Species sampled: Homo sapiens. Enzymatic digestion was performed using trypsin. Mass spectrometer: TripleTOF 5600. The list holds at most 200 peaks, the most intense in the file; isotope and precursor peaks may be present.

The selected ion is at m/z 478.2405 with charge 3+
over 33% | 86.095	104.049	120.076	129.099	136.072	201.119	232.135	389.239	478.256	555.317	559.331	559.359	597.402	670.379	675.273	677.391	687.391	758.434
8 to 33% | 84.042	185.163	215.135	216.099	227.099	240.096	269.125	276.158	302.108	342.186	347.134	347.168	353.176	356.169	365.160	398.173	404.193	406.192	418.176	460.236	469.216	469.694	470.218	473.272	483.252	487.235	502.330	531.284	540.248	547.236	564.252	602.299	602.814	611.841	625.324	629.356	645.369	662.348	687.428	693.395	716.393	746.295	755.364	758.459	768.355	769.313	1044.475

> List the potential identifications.
#1 AGMSAEQAQGLLEK, probability 99%

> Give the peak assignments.
86.095  immonium L/I
276.158  y2
347.134  b4
389.239  y3
418.176  b5
502.330  y4
670.379  y6-NH3
675.273  b7
687.391  y6
758.434  y7
1044.475  b11